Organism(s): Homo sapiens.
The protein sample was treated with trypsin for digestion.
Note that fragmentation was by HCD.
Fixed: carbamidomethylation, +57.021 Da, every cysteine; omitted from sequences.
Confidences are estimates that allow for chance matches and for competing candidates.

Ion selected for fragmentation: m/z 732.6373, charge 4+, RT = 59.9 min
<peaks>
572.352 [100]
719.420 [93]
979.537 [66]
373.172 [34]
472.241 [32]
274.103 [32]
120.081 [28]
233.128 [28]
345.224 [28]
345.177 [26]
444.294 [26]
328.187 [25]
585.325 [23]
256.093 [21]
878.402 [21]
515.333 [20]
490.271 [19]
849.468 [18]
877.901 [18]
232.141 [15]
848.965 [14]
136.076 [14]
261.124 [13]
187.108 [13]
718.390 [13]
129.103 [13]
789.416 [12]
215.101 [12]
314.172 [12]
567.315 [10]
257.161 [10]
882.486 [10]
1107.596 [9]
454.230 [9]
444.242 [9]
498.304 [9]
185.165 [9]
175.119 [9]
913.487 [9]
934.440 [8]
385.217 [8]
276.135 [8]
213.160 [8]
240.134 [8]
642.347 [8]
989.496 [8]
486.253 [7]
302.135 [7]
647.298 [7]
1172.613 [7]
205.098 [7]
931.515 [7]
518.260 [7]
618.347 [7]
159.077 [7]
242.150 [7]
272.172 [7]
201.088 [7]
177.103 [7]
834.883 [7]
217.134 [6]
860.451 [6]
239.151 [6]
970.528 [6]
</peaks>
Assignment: ASDVVLGFAELEGYLQKQPYFGAVIGR
Match confidence: secure
Mods: none; Precursor error: -1.0 ppm; Intensity explained: 84%; Bond coverage: 22 of 26; Protein: Galactose mutarotase (GALM, Q96C23); Residues: 52-78; Residues whose order the peaks leave open: A1-S2, G13-Q16
Fragment matches: 572.352 (y6), 719.420 (y7), 979.537 (y9), 373.172 (b4), 472.241 (b5), 274.103 (b3), 120.081 (immonium F), 233.128 (internal-PY-CO), 345.224 (y3), 345.177 (a4), 444.294 (y4), 585.325 (b6), 256.093 (b3-H2O), 515.333 (y5), 490.271 (y9++), 849.468 (y15++ iso1), 232.141 (y2), 848.965 (y15++), 136.076 (immonium Y), 261.124 (internal-PY), 187.108 (internal-DV-CO), 789.416 (b8), 215.101 (internal-DV), 314.172 (internal-DVV), 567.315 (b6-H2O), 257.161 (internal-QK), 882.486 (y8), 1107.596 (y10), 454.230 (b5-H2O), 444.242 (a5), 498.304 (y5-NH3), 185.165 (internal-VL-CO), 175.119 (y1), 913.487 (y16++), 385.217 (internal-QKQ), 276.135 (internal-GFA), 213.160 (internal-VL), 642.347 (b7), 989.496 (b10), 302.135 (internal-SDV), 205.098 (internal-GF), 618.347 (y11++), 159.077 (b2), 242.150 (internal-LQ), 201.088 (internal-AE), 177.103 (internal-GF-CO), 860.451 (b9)